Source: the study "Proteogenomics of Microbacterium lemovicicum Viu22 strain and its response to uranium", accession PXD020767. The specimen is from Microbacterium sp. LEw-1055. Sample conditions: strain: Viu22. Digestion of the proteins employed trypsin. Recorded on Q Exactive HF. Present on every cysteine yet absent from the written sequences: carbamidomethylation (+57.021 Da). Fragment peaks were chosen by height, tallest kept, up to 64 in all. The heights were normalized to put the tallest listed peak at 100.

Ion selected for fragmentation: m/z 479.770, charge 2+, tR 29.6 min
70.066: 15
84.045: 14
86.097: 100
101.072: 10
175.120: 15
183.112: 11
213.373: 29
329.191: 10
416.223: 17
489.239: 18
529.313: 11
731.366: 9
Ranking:
1. LSQTLSPGR [confident, 99%]
Chemical formula: C40H71N13O14; Cleavages seen: 4 of 8; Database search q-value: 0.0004; Precursor neutral mass: 957.525 Da
Fragment assignments: 86.097 is immonium L/I; 416.223 is y4; 175.120 is y1; 70.066 is immonium P; 84.045 is immonium Q-17; 529.313 is y5; 183.112 is b2-18; 101.072 is immonium Q; 329.191 is y3